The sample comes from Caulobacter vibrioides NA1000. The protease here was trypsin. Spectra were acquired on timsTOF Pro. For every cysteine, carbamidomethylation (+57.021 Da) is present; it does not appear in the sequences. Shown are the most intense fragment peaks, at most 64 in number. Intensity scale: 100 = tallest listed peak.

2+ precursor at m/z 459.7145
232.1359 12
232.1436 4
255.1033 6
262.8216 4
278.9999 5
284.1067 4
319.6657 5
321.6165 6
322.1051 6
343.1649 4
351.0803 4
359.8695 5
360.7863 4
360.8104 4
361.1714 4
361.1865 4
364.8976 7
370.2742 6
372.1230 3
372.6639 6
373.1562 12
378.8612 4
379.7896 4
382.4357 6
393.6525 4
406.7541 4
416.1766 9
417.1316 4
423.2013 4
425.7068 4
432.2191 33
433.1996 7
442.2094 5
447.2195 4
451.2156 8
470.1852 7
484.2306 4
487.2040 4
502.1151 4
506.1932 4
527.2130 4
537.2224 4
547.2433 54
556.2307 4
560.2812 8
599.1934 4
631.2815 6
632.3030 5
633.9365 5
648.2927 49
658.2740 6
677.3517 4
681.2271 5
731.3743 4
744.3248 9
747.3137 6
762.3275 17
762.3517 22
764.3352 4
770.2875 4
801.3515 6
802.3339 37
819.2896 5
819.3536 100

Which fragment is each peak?
232.14 -> y2, 361.19 -> y3, 432.22 -> y4, 547.24 -> y5, 648.29 -> y6, 762.33 -> y7, 819.35 -> y8, 744.32 -> b8, 372.66 -> y7-H2O(2+), 373.16 -> y7-NH3(2+), 801.35 -> y8-H2O, 802.33 -> y8-NH3, 470.19 -> b5-NH3

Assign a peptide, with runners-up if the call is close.
VGNTDAEGR - secure, 99%

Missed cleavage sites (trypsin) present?
There are none.

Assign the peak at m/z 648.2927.
For m/z 648.2927, the assignment is y6: the last 6 residues (TDAEGR), charge 1+.

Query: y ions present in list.
y2, y3, y4, y5, y6, y7 and y8.

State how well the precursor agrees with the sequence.
We calculate m/z 459.7174, so the error is -6.3 ppm.